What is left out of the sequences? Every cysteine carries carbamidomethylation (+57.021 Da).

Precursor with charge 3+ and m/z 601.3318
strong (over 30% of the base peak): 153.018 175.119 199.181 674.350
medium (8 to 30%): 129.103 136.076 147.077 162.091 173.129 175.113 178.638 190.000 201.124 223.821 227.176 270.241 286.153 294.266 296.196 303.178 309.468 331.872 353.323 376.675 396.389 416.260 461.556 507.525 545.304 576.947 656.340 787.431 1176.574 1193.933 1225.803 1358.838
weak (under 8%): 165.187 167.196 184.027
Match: ILGM(+15.99)GDVLSLIEELQR, probable
Molecular formula: C78H136N20O26S | Mass error: +4.5 ppm | Bond coverage: 7 of 15 | Source protein: Signal recognition particle protein (ffh, A0AAW4AU41) | Residues: 294-309 | Observed mass: 1800.974 Da | Residues the ladder does not order: G3-L10
Fragment assignments:
y5 674.35
y1 175.12
a2 199.18
y4 545.30
b2 227.18
y6 787.43
y5-H2O 656.34
y3 416.26
y2-NH3 286.15
y2 303.18
int. LS 201.12
int. LS-CO 173.13

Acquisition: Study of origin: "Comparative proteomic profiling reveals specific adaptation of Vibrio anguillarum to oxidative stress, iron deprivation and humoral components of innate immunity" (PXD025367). The sample under study is from Vibrio anguillarum. The peptides result from digestion with trypsin. Fragmentation: HCD; instrument: Q Exactive.